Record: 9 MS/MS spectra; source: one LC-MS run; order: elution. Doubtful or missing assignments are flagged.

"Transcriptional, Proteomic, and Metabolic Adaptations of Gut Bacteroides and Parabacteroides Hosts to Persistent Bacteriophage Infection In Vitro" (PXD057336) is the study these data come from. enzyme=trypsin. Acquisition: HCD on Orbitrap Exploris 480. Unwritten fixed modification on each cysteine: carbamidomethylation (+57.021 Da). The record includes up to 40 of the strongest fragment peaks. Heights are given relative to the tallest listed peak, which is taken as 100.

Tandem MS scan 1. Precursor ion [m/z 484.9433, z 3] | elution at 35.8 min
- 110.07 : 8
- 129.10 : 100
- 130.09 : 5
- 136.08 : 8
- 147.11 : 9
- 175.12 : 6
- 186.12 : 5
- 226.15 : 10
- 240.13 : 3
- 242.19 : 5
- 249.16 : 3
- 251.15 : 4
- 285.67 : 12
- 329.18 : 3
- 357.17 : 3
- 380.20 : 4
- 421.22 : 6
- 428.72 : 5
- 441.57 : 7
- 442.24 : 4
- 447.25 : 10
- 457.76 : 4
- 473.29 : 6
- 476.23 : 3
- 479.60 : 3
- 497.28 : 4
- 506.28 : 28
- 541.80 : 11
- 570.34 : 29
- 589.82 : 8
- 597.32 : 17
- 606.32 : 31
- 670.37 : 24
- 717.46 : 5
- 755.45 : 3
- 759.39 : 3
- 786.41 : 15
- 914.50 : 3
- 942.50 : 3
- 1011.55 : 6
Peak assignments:
y11^2+	606.32
y5	570.34
y9^2+	506.28
y12^2+	670.37
y11-H2O^2+	597.32
y7	786.41
y5^2+	285.67
y10^2+	541.80
internal PK	226.15
y12^3+	447.25
y1	175.12
y4	473.29
y9	1011.55
b2	242.19
y8^2+	457.76
y9-H2O^2+	497.28
y8	914.50
internal KEA	329.18
Match: IKEAPKDTPANIR
Match probability: 0.99
PTMs: none
Precursor mass error: -1.1 ppm
Share of listed intensity explained: 52%
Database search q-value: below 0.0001
Protein match: Uncharacterized protein (BILFYP9_01882, A0A6N2U4Y0)
Species: Bacteroides intestinalis
Precursor neutral mass: 1451.808 Da

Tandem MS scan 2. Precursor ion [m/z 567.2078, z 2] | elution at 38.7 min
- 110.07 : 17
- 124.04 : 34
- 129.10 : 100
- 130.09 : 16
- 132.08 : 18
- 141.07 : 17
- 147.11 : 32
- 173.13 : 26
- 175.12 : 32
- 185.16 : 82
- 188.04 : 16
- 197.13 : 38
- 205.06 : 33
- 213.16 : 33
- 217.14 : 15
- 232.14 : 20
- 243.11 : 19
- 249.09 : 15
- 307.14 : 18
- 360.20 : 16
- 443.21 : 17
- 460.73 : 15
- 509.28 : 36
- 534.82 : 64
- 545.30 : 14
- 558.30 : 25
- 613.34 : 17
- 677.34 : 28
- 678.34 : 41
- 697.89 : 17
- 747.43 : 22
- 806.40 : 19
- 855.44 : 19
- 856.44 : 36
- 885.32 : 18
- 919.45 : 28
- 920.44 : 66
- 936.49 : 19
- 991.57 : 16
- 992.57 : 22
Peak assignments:
y1-H2O	129.10
y1	147.11
y2	307.14
y8	885.32
y1-NH3	130.09
b2	249.09
Match: M[Oxidation]TGAGMM[Oxidation]DCK
Match probability: 0.50
Other possibilities: M[Oxidation]TGAGM[Oxidation]MDCK [0.40]
Precursor neutral mass: 1132.401 Da

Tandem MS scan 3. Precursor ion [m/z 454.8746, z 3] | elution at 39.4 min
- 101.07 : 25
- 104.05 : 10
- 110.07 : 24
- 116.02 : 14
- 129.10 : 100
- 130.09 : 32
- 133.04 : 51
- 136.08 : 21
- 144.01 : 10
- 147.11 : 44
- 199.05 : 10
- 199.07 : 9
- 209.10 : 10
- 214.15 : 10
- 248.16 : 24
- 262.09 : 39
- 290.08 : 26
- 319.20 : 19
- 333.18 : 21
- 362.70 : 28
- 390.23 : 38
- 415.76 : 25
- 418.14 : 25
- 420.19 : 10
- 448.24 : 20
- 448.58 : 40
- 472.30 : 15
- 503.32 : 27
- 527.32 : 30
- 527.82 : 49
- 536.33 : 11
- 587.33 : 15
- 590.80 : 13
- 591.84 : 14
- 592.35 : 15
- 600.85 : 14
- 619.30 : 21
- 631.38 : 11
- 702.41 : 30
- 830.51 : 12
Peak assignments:
y1-H2O	129.10
imm(C(cam))	133.04
y1	147.11
y1-NH3	130.09
imm(H)	110.07
y3	333.18
imm(Y)	136.08
b2	209.10
Match: AHVDCGNYLADK
Match probability: 0.90
PTMs: only the fixed ones
Precursor mass error: -1.0 ppm
Share of listed intensity explained: 31%
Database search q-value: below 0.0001
Precursor neutral mass: 1361.602 Da
Apparently also in the isolation window: CEQIKAQIAATK, 3+, precursor 454.25. Ions: y2 248.16, b2 290.08, y3 319.20, y4 390.23, b3 418.14, y5 503.32, y6 631.38, y7 702.41, y8 830.51

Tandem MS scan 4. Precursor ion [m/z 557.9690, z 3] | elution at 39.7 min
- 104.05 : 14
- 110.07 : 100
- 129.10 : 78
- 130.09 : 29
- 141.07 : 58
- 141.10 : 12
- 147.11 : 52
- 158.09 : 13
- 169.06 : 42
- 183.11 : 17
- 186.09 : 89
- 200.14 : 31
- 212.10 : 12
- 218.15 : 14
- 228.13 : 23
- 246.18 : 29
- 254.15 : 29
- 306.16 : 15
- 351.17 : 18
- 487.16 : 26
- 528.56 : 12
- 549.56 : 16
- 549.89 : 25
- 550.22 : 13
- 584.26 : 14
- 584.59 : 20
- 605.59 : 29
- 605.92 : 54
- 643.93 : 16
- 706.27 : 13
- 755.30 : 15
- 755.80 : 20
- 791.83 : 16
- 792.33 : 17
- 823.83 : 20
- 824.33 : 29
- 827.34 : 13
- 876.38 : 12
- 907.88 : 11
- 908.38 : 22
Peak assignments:
y1-H2O	129.10
y1	147.11
y1-NH3	130.09
y2	246.18
y6-NH3^2+	351.17
Match: KQAEVAAQKELDDVK
Match probability: 0.60
Other possibilities: something else [0.40]
Precursor neutral mass: 1670.885 Da

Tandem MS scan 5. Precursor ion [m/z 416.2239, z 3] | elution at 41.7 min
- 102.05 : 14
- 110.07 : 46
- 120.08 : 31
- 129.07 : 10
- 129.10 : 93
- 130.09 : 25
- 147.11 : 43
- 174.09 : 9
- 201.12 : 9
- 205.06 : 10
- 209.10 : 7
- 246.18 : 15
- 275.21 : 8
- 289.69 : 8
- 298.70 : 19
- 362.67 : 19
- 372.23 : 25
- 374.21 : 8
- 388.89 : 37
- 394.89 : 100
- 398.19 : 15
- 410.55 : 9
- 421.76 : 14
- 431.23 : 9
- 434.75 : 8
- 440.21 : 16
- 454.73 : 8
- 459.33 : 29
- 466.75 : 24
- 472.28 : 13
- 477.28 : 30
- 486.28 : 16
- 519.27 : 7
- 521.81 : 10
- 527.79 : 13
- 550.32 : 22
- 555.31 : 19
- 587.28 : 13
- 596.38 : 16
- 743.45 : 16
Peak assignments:
precursor-CH4SO^3+	394.89
y1-H2O	129.10
imm(H)	110.07
y1	147.11
imm(F)	120.08
y8-H2O^2+	477.28
y4	459.33
y1-NH3	130.09
y6^2+	372.23
y10^2+	550.32
y5^2+	298.70
y8^2+	486.28
y5	596.38
b5-CH4SO	440.21
y6	743.45
imm(E)	102.05
y7^2+	421.76
b6-CH4SO	587.28
internal GA	129.07
y9^2+	521.81
b2	205.06
precursor-NH3^3+	410.55
y2	275.21
internal HA	209.10
Match: M[Oxidation]GAEVFHALKK
Match probability: 0.99
PTMs: oxidation on M1
Precursor mass error: -3.3 ppm
Share of listed intensity explained: 74%
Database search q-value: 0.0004
Precursor neutral mass: 1245.650 Da

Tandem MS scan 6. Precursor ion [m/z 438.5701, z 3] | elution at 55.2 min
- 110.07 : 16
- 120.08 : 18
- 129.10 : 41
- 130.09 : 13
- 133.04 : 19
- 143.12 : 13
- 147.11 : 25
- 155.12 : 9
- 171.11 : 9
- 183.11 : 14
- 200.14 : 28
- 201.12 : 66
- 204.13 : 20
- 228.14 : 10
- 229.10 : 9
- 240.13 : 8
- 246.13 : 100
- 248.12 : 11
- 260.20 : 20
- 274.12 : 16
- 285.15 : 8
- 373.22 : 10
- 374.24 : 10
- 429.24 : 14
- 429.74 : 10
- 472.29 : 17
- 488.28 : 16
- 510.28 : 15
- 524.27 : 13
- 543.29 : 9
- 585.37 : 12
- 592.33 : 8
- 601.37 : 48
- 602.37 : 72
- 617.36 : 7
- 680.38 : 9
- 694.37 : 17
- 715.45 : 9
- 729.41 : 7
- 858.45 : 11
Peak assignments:
a2	201.12
y1-H2O	129.10
y1	147.11
y2	260.20
y1-NH3	130.09
y7	858.45
y9^2+	543.29
y6	729.41
Match: DLNIEKPEDLK
Match probability: 0.99
PTMs: none
Precursor mass error: +0.8 ppm
Share of listed intensity explained: 24%
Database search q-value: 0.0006
Protein match: Bifunctional purine biosynthesis protein PurH (purH, A0A415A727)
Species: Bacteroides intestinalis
Precursor neutral mass: 1312.688 Da

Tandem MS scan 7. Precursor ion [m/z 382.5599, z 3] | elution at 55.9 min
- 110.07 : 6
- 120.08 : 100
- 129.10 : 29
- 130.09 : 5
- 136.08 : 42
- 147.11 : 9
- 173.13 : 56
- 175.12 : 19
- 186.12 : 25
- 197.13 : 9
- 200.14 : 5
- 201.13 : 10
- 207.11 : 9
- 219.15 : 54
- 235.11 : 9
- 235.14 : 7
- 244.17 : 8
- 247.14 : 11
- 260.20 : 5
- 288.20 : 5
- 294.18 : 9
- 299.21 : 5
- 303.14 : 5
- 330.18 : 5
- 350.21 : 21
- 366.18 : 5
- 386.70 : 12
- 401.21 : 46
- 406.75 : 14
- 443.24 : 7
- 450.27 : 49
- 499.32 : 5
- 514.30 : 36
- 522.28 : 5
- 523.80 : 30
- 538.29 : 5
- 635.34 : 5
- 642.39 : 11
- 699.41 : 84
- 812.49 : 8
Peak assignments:
imm(F)	120.08
y6	699.41
a2	219.15
y8^2+	450.27
y3	401.21
y4	514.30
y9^2+	523.80
internal GK	186.12
y6^2+	350.21
y1	175.12
y7^2+	406.75
b2	247.14
y5	642.39
internal FS	235.11
internal FS-CO	207.11
y7	812.49
internal IGK	299.21
Match: VFSIGKLPER
Match probability: 0.99
PTMs: none
Precursor mass error: -2.2 ppm
Share of listed intensity explained: 67%
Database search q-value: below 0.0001
Precursor neutral mass: 1144.658 Da

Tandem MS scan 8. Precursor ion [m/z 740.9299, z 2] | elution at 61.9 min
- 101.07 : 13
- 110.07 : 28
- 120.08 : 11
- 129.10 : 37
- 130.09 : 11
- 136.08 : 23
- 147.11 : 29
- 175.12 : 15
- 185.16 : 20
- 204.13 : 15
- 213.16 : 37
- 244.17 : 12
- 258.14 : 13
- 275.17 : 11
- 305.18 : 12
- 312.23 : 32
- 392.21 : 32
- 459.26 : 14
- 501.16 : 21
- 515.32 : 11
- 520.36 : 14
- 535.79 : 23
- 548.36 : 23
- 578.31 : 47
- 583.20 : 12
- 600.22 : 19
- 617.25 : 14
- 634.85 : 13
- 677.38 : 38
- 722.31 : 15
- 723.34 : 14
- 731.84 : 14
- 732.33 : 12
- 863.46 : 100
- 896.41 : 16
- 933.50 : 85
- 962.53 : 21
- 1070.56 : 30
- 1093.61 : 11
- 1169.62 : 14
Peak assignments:
y8	933.50
b2	213.16
y1-H2O	129.10
b3	312.23
y9	1070.56
y1	147.11
imm(H)	110.07
b5	548.36
y9^2+	535.79
a2	185.16
y10	1169.62
a5	520.36
y2-NH3	258.14
y11^2+	634.85
imm(Q)	101.07
b10	1093.61
y1-NH3	130.09
imm(F)	120.08
y2	275.17
Match: VLVVHPFAETIQK
Match probability: 0.98
PTMs: none
Precursor mass error: +0.2 ppm
Share of listed intensity explained: 49%
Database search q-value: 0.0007
Precursor neutral mass: 1479.845 Da
Apparently also in the isolation window: SSDNNVWVSVSTGK, 2+, precursor 740.35. Ions: y2 204.13, y3 305.18, y4 392.21, y6 578.31, b6 617.25, y7 677.38, y8 863.46, y9 962.53

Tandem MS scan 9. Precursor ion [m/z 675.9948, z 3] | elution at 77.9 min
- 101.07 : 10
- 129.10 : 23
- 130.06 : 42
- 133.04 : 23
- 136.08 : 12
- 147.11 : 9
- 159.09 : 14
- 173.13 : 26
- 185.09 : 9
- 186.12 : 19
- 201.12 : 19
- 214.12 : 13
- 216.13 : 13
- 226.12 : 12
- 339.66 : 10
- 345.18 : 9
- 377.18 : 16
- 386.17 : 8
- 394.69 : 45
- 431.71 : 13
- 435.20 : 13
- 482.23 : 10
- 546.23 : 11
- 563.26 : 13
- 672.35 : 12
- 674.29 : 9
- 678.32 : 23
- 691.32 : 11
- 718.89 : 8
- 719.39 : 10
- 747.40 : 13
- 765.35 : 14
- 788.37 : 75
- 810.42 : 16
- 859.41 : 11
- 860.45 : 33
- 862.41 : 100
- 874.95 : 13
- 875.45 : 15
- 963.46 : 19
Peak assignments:
y8	862.41
a2	173.13
y6	678.32
b2	201.12
y9	963.46
internal QTF	377.18
b7	765.35
y5-H2O	563.26
y8^2+	431.71
y6^2+	339.66
y9^2+	482.23
imm(Q)	101.07
Match: SIMQTFGAQVTPSPSMSTR
Match probability: 0.90
PTMs: none
Precursor mass error: -1.7 ppm
Share of listed intensity explained: 35%
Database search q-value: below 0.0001
Precursor neutral mass: 2024.963 Da
Apparently also in the isolation window: SKEIVDISGLTHGVGWCAPQQGACK, 4+, precursor 675.33. Ions: y1 147.11, b2 216.13, b3 345.18, y4 435.20, b6 672.35, y6 691.32, y7 788.37, y8 859.41